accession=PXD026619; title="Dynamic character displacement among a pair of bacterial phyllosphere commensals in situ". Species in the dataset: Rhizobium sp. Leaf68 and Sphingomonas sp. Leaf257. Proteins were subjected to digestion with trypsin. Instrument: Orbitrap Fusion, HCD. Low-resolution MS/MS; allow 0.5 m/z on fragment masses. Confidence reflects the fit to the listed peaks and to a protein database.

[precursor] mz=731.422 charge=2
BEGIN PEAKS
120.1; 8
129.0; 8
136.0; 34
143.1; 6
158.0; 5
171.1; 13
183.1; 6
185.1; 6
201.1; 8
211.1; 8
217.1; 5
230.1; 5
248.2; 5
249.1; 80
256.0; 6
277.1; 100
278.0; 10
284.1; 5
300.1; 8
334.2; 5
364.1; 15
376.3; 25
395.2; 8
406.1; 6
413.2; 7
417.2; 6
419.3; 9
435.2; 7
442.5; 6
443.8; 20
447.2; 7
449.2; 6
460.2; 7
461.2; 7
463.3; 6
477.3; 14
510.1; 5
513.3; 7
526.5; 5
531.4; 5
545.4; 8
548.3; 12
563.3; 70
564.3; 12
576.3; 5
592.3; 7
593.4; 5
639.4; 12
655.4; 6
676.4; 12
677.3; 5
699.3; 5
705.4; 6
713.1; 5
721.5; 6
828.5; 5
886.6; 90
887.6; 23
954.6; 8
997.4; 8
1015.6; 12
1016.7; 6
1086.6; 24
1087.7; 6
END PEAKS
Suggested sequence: YLVAEPLLPAFTK 99%
Modifications: none | Chemical formula: C72H112N14O18 | Backbone bonds with an ion: 8 of 12 | Order not shown by the fragments: Y1-L2, P6-L7, P9-A10, T12-K13
Fragment annotation: imm. F = 120.1 | y1-H2O = 129.0 | y2-H2O = 230.1 | y2 = 248.2 | a2 = 249.1 | b2 = 277.1 | b3 = 376.3 | y3 = 395.2 | a4 = 419.3 | y8++ = 443.8 | b4 = 447.2 | y4-NH3 = 449.2 | a5 = 548.3 | y5 = 563.3 | y5 M+1 = 564.3 | b5 = 576.3 | b6-H2O = 655.4 | y6 = 676.4 | y6 M+1 = 677.3 | y8 = 886.6 | y8 M+1 = 887.6 | y9 = 1015.6 | y9 M+1 = 1016.7 | y10 = 1086.6 | y10 M+1 = 1087.7